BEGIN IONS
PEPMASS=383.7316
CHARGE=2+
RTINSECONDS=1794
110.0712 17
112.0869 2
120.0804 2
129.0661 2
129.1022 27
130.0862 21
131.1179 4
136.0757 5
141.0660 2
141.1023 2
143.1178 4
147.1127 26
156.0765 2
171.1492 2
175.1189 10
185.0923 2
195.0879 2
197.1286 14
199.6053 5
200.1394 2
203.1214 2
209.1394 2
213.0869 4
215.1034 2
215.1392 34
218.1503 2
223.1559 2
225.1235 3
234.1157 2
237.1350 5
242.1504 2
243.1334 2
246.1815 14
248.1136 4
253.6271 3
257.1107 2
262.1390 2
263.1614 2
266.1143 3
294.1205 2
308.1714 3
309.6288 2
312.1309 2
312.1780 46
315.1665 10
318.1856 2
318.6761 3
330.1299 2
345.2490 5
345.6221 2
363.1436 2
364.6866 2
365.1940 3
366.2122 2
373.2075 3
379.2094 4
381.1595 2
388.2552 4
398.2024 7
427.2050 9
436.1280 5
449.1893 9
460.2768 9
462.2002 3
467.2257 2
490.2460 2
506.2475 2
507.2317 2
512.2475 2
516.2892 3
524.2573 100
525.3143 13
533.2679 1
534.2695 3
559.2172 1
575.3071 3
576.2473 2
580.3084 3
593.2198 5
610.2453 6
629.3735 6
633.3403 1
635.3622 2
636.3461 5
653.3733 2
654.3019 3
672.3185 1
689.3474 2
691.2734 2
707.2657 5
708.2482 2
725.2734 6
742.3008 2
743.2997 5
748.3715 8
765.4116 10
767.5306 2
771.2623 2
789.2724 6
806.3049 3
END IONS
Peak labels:
129.10,y1-H2O
147.11,y1
130.09,y1-NH3
110.07,H immonium
525.31,y5
636.35,y6-NH3
388.26,y4
379.21,b3
318.68,y6-NH3++
225.12,b2-NH3
653.37,y6
218.15,y2
263.16,y5++
200.14,y2-H2O
242.15,b2
Candidates, best first: {"LQHGLAK": 0.98}
Elemental formula: C34H59N11O9
Monoisotopic mass: 765.4497 Da
Intensity explained: 22%
Observed mass: 765.449 Da
Order not fixed by the main ion series: G4-L5

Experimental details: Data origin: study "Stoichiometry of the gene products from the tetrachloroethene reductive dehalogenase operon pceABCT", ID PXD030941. The proteins were cleaved with trypsin. Spectrometer: Orbitrap Exploris 480.